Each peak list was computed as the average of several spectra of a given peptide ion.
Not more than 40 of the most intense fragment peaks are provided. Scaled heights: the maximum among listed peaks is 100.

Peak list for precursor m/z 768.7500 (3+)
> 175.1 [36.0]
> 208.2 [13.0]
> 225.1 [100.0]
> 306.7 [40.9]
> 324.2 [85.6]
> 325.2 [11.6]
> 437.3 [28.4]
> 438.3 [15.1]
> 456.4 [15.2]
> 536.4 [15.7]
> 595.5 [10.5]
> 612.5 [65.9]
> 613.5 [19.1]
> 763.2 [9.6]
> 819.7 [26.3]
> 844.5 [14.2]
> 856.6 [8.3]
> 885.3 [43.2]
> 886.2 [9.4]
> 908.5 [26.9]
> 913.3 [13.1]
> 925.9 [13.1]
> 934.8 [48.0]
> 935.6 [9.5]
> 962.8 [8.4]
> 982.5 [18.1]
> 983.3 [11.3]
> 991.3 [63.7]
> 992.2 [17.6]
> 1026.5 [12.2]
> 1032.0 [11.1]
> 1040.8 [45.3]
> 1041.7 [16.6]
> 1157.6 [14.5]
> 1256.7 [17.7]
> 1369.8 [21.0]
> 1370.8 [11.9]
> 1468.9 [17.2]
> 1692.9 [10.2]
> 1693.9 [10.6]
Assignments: 175.1 -> y_1+ +R, 612.5 -> y_5+, 306.7 -> y_5++, 819.7 -> y_15++, 885.3 -> y_16++ +M, 934.8 -> y_17++ +V, 991.3 -> y_18++ +I, 1040.8 -> y_19++ +V, 225.1 -> b_2+ +SH, 324.2 -> b_3+ +V, 437.3 -> b_4+ +I, 536.4 -> b_5+ +V, 1692.9 -> b_16+, 595.5 -> y_5-NH3+, 763.2 -> parent-H2O+++, 613.5 -> y_5+ 13C, 1693.9 -> b_16+ 13C
Plausible peptides:
* SHVIVMGATNRPNSIDPALRR | strong
Modified residues: none | Monoisotopic mass: 2303.2281 Da | Matched intensity: 67% | Bond coverage: 7 of 20

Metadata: Organism(s): Zea mays. Ions fragmented via HCD. Low-resolution MS/MS; allow 0.5 m/z on fragment masses.